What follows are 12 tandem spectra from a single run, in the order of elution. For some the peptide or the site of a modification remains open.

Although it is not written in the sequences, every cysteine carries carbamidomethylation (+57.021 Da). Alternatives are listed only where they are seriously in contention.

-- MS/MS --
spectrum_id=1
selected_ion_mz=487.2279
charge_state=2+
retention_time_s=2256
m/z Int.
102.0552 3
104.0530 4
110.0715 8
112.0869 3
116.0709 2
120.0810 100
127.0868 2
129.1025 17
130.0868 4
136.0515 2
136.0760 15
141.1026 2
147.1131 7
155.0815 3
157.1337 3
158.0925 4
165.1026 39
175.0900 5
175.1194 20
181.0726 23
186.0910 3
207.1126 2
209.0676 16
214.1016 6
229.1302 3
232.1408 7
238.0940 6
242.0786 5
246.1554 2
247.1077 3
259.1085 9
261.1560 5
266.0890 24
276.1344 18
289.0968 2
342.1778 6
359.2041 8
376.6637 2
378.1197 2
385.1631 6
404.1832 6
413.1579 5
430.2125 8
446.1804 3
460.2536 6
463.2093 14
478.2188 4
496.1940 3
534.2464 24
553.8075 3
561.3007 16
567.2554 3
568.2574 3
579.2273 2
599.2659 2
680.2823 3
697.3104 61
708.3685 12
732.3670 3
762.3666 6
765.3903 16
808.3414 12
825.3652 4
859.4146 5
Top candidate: FQYAGCAR with an M+1 precursor, probability 90%
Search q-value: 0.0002 | Neutral mass: 972.441 Da (M+1 peak)
Fragment annotation: 112.09 R-NH3 immonium; 120.08 F immonium; 136.08 Y immonium; 158.09 y1-NH3; 175.12 y1; 229.13 y2-NH3; 246.16 y2; 259.11 b2-NH3; 276.13 b2; 289.10 int. AGC; 446.18 y4-NH3; 463.21 y4; 534.25 y5; 567.26 b5; 568.26 b5 isotope; 680.28 y6-NH3; 697.31 y6; 808.34 y7-NH3; 825.37 y7

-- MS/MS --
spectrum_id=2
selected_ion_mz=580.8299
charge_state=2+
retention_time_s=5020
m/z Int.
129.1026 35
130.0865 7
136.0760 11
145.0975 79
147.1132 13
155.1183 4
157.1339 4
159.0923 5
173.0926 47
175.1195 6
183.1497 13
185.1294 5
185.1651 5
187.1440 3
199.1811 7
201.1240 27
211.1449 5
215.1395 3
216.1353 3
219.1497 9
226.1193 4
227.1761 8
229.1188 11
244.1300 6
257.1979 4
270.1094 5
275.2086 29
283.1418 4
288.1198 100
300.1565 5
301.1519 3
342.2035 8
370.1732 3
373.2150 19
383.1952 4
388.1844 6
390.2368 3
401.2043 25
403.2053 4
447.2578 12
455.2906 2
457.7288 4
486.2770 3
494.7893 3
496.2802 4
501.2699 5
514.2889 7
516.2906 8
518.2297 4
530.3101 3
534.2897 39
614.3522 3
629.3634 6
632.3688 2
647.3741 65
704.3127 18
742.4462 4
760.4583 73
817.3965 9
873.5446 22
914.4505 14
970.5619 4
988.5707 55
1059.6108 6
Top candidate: TADIILSGDKK, probability 99%
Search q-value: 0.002 | Neutral mass: 1159.645 Da | Peptide ends: one end was not made by the enzyme
Fragment annotation: 129.10 y1-H2O; 130.09 y1-NH3; 145.10 a2; 147.11 y1; 173.09 b2; 199.18 int. II-CO; 201.12 int. LS; 216.14 int. DK-CO; 227.18 int. II; 229.12 int. DI; 244.13 int. DK; 257.20 y2-H2O; 270.11 b3-H2O; 275.21 y2; 288.12 b3; 300.16 int. ADI; 301.15 int. GDK; 342.20 int. DII; 383.20 b4-H2O; 388.18 int. SGDK; 390.24 y3; 401.20 b4; 447.26 y4; 455.29 int. DIIL; 486.28 y9-NH3²⁺; 494.79 y9²⁺; 496.28 b5-H2O; 514.29 b5; 530.31 y10²⁺; 534.29 y5; 629.36 y6-H2O; 647.37 y6; 742.45 y7-H2O; 760.46 y7; 873.54 y8; 970.56 y9-H2O; 988.57 y9; 1059.61 y10

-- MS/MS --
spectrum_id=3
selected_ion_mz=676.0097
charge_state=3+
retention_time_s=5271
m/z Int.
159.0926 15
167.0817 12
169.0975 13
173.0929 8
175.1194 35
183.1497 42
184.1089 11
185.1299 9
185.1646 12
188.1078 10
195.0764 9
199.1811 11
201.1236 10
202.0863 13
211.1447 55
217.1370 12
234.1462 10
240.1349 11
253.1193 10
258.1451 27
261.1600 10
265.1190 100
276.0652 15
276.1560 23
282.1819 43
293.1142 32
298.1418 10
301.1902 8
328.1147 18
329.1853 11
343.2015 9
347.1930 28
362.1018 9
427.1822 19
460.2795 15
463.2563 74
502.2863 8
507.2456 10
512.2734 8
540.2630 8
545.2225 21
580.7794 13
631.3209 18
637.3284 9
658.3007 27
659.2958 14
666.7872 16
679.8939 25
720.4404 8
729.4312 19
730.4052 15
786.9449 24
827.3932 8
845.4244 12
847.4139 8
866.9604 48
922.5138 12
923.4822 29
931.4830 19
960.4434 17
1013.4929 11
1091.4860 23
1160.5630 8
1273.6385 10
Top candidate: YECDVTNRPAVFLLAEK with an M+1 precursor, probability 99%
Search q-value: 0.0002 | Neutral mass: 2025.007 Da (M+1 peak)
Fragment annotation: 258.15 y2-H2O; 265.12 a2; 276.16 y2; 293.11 b2; 329.19 y3-H2O; 347.19 y3; 460.28 y4; 679.89 y12²⁺; 720.44 y6; 729.43 y13²⁺; 786.94 y14²⁺; 866.96 y15²⁺; 931.48 y16²⁺

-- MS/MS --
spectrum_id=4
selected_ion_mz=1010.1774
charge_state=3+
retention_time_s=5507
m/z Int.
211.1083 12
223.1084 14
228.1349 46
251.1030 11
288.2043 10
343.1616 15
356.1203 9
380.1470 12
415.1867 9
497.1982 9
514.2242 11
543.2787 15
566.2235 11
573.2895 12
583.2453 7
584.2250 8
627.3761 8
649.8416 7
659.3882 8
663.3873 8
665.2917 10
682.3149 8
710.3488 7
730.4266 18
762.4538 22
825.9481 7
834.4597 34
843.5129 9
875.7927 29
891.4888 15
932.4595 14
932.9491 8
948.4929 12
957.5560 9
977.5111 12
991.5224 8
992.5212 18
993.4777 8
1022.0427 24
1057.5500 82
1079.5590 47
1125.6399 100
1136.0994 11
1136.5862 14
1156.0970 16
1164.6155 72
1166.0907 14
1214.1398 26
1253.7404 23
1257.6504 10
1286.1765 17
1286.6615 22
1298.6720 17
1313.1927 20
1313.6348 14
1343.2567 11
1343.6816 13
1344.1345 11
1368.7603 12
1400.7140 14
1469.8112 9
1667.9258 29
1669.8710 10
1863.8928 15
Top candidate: NLDNGSVGIDFNNPTTDKPANLANSAVLR with an M+1 precursor, probability 99%
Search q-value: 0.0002 | Neutral mass: 3027.510 Da (M+1 peak)
Fragment annotation: 211.11 b2-NH3; 228.13 b2; 288.20 y2; 343.16 b3; 415.19 int. PTTD; 497.20 b5-NH3; 514.22 b5; 543.28 int. PTTDK; 583.25 b6-H2O; 584.23 b6-NH3; 627.38 y12²⁺; 659.39 y6; 682.31 b7-H2O; 730.43 y7; 825.95 y16-NH3²⁺; 834.46 y16²⁺; 843.51 y8; 891.49 y17²⁺; 948.49 y18²⁺; 957.56 y9; 1022.04 y19²⁺; 1079.56 y20²⁺; 1125.64 y11; 1136.10 y21²⁺; 1156.10 y22-NH3²⁺; 1164.62 y22²⁺; 1214.14 y23²⁺; 1253.74 y12; 1257.65 y24²⁺; 1286.18 y25²⁺; 1368.76 y13; 1400.71 y27²⁺; 1469.81 y14; 1667.93 y16

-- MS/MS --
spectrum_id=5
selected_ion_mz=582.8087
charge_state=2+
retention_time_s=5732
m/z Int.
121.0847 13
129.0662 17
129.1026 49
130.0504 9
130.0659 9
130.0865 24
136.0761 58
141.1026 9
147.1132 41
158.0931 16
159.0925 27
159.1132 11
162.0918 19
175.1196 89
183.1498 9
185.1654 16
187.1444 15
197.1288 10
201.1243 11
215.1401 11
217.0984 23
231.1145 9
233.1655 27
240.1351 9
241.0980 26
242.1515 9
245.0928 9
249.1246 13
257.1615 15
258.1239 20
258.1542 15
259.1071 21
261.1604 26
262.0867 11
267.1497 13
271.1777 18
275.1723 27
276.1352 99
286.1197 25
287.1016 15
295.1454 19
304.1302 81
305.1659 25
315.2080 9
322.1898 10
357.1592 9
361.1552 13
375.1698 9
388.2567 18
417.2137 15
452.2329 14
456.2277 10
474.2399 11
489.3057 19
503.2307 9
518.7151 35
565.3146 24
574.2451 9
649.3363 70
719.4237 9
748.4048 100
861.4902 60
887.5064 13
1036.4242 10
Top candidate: [+42.0106]-NFLVCTLQK, probability 70% or none of these, probability 30%
Neutral mass: 1163.603 Da
Fragment annotation: 129.07 a1; 129.10 y1-H2O; 130.09 y1-NH3; 147.11 y1; 187.14 int. TL-CO; 197.13 int. TL-H2O; 215.14 int. TL; 233.17 int. FL-CO; 242.15 int. LQ; 257.16 y2-H2O; 261.16 int. FL; 262.09 int. CT; 275.17 y2; 276.14 a2; 286.12 b2-H2O; 287.10 b2-NH3; 304.13 b2; 357.16 int. CTL-H2O; 361.16 int. VCT; 375.17 int. CTL; 388.26 y3; 417.21 b3; 474.24 int. LVCT; 489.31 y4; 503.23 int. CTLQ; 649.34 y5; 748.40 y6; 861.49 y7

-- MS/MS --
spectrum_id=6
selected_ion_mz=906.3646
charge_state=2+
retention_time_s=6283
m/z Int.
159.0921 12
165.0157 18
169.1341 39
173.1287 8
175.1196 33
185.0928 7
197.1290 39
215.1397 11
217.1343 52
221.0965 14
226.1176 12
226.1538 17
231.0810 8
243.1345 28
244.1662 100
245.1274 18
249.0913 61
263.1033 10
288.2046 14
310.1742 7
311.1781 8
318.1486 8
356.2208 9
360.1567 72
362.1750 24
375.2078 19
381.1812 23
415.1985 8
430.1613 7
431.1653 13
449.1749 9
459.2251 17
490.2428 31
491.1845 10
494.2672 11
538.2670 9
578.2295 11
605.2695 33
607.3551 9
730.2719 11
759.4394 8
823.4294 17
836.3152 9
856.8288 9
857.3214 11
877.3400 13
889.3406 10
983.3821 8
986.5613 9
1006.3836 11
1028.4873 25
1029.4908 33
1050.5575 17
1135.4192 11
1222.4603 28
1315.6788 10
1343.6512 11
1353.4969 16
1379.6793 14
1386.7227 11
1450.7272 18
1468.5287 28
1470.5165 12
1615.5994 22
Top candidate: no confident match
Neutral mass: 1810.715 Da

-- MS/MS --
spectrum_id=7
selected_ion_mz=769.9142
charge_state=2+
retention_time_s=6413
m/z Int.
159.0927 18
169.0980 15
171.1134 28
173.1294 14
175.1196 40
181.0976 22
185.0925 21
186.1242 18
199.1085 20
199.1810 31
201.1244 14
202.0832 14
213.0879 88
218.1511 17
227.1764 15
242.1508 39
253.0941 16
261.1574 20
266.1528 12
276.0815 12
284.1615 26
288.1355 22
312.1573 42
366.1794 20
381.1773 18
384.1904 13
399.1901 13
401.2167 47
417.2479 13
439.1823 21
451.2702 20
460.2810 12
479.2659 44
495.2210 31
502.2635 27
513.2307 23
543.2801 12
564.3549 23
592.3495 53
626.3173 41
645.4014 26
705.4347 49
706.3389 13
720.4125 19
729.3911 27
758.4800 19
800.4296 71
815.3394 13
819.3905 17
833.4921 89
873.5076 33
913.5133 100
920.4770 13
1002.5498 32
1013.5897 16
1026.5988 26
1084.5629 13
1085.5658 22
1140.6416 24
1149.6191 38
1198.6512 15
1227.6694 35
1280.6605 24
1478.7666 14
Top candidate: [+26.0157]-EGVSNIIANLTPER, probability 90%
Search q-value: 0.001 | Neutral mass: 1537.814 Da
Fragment annotation: 171.11 int. TP-CO; 175.12 y1; 181.10 int. TP-H2O; 185.09 a2; 199.11 int. TP; 199.18 int. II-CO; 202.08 int. SN; 213.09 b2; 227.18 int. II; 284.16 a3; 312.16 b3; 381.18 b4-H2O; 384.19 y3-NH3; 399.19 b4; 401.22 y3; 495.22 b5-H2O; 502.26 y4; 513.23 b5; 626.32 b6; 729.39 y6; 800.43 y7; 913.51 y8; 1026.60 y9; 1140.64 y10; 1227.67 y11

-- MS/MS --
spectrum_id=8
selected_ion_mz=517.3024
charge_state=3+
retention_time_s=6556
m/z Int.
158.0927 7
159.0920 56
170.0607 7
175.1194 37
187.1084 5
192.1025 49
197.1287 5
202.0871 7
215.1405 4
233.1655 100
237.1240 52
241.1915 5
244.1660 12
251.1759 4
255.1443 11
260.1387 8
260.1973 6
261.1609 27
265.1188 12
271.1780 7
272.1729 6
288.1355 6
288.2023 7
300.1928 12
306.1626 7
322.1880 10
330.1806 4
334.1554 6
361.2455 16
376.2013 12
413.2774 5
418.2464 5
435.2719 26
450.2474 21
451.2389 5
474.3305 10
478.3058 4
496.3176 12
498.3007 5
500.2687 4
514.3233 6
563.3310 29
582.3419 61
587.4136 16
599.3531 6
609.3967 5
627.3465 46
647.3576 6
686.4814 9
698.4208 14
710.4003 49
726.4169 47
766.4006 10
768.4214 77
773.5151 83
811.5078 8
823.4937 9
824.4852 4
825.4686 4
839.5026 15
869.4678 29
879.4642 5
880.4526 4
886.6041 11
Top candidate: IRDLEVIFLQFR with an M+1 precursor, probability 99%
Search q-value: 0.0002 | Neutral mass: 1548.885 Da (M+1 peak)
Fragment annotation: 158.09 y1-NH3; 175.12 y1; 322.19 y2; 450.25 y3; 498.30 b4; 563.33 y4; 599.35 a5; 627.35 b5; 698.42 a6; 710.40 y5; 726.42 b6; 811.51 a7; 839.50 b7

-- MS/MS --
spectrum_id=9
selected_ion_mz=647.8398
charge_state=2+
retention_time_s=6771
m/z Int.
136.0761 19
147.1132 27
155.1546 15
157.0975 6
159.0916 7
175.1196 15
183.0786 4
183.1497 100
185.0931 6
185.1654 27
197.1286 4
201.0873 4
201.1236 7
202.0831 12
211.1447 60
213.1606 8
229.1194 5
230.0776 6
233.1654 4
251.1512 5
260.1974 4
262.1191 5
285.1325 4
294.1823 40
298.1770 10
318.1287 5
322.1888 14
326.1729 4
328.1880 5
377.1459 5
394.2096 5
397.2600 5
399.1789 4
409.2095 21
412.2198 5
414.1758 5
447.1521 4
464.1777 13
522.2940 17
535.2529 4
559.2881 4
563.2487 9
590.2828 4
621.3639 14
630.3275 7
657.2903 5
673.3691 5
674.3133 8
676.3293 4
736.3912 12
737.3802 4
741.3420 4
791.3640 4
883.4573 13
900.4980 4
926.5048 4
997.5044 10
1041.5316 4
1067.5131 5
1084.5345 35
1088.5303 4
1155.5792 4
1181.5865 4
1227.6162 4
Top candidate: [+26.0157]-IASNFDVLDFK, probability 85% or none of these, probability 15%
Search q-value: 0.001 | Neutral mass: 1293.665 Da
Fragment annotation: 147.11 y1; 183.15 a2; 185.17 int. VL-CO; 201.12 int. LD-CO; 202.08 int. SN; 211.14 b2; 213.16 int. VL; 229.12 int. LD; 262.12 int. NF; 294.18 y2; 298.18 b3; 328.19 int. DVL; 377.15 int. NFD; 394.21 b4-H2O; 409.21 y3; 412.22 b4; 464.18 int. SNFD; 522.29 y4; 559.29 b5; 621.36 y5; 657.29 b6-NH3; 674.31 b6; 736.39 y6; 883.46 y7; 997.50 y8; 1067.51 y9-NH3; 1084.53 y9; 1155.58 y10

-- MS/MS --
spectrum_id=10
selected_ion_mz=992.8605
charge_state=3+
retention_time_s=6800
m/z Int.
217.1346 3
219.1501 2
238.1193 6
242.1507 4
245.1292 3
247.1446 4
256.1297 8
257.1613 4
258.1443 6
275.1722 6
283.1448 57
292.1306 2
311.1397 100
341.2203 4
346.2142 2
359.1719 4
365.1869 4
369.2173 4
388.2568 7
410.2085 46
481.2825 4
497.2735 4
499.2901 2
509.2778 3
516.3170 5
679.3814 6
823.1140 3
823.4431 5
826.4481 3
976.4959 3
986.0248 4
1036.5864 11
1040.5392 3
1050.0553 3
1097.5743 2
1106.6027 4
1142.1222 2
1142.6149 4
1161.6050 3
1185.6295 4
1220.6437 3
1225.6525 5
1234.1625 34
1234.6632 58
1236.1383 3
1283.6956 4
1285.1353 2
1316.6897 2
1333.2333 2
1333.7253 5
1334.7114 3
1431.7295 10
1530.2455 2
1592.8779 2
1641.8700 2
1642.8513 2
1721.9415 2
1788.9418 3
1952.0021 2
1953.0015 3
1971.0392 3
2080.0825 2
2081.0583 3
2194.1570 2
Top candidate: YFVVPSALQSYQTALRDPLFYQLQK with an M+1 precursor, probability 99%
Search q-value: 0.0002 | Neutral mass: 2975.560 Da (M+1 peak)
Fragment annotation: 219.15 int. FV-CO; 238.12 int. PSA-H2O; 242.15 int. LQ; 247.14 int. FV; 256.13 int. PSA; 257.16 y2-H2O; 258.14 y2-NH3; 275.17 y2; 283.14 a2; 292.13 int. YQ; 311.14 b2; 346.21 int. FVV; 369.22 int. PSAL; 388.26 y3; 410.21 b3; 481.28 a4; 497.27 int. PSALQ; 499.29 y4-NH3; 509.28 b4; 516.32 y4; 679.38 y5; 826.45 y6; 986.02 y16²⁺; 1036.59 y8; 1050.06 y17²⁺; 1106.60 y18²⁺; 1142.12 y19²⁺; 1142.61 y19²⁺ isotope; 1185.63 y20²⁺; 1225.65 y21-NH3²⁺; 1234.16 y21²⁺; 1234.66 y21²⁺ isotope; 1283.70 y22²⁺; 1333.23 y23²⁺; 1333.73 y23²⁺ isotope; 1592.88 y13; 1971.04 y16; 2194.16 y18-H2O

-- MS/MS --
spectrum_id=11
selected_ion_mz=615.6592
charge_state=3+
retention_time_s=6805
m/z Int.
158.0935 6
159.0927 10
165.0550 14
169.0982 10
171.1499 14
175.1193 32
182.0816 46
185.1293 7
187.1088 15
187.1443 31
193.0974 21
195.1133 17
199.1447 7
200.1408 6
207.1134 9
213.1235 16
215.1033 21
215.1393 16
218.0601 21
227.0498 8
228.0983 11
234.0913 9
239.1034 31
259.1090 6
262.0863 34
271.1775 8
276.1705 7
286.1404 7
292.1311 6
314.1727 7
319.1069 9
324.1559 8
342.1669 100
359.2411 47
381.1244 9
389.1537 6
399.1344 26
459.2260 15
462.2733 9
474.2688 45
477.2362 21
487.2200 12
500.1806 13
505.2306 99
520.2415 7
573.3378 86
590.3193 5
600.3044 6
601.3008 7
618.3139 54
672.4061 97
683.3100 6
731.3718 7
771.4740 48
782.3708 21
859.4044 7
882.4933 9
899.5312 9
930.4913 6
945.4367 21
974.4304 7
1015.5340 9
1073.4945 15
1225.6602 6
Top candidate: VDFKEYYQVVVDALR with an M+1 precursor, probability 99%
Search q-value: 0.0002 | Neutral mass: 1843.956 Da (M+1 peak)
Fragment annotation: 158.09 y1-NH3; 175.12 y1; 187.11 a2; 215.10 b2; 271.18 y2-NH3; 286.14 int. VDA; 314.17 int. VVD; 359.24 y3; 474.27 y4; 520.24 int. DFKE; 573.34 y5; 601.30 b5-H2O; 672.41 y6; 771.47 y7; 782.37 b6; 899.53 y8; 945.44 b7; 1073.49 b8; 1225.66 y10

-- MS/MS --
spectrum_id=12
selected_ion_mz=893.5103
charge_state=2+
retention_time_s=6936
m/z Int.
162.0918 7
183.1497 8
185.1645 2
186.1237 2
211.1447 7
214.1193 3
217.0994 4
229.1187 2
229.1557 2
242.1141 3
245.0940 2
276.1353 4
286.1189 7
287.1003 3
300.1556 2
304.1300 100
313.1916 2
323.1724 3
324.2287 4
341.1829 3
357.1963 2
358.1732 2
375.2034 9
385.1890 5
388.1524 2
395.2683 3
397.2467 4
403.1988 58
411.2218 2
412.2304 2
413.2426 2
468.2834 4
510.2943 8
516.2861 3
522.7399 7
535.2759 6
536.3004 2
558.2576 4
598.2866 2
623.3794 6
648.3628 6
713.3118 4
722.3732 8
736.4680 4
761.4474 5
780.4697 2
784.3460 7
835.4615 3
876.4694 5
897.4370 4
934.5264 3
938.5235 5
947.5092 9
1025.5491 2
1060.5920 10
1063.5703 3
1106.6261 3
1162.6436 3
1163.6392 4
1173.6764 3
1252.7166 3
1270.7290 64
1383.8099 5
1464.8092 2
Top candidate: [+42.0106]-FNVIPILADILSDSVK, probability 85% or none of these, probability 15%
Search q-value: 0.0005 | Neutral mass: 1785.006 Da
Fragment annotation: 162.09 a1; 183.15 int. IP-CO; 186.12 int. NV-CO; 211.14 int. IP; 214.12 int. NV; 229.12 int. DI; 229.16 y2-NH3; 276.14 a2; 286.12 b2-H2O; 287.10 b2-NH3; 300.16 int. LAD; 304.13 b2; 324.23 int. IPI; 375.20 a3; 385.19 b3-H2O; 395.27 int. PILA; 403.20 b3; 413.24 int. ILAD; 510.29 int. PILAD; 516.29 b4; 535.28 y5; 623.38 int. PILADI; 648.36 y6; 761.45 y7; 876.47 y8; 947.51 y9; 1060.59 y10; 1173.68 y11; 1252.72 y12-H2O; 1270.73 y12; 1383.81 y13

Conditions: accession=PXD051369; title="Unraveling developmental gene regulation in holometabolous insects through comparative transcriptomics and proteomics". Source species: Bombyx mori. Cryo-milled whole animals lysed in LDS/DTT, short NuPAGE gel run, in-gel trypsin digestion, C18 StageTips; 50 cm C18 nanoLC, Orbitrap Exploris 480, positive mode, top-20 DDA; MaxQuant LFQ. Conditions of this sample: material: whole animal; time: pupa, day 3 post-pupation; stage: pupa. The protease used was trypsin. Instrument = Orbitrap Exploris 480; fragmentation = HCD.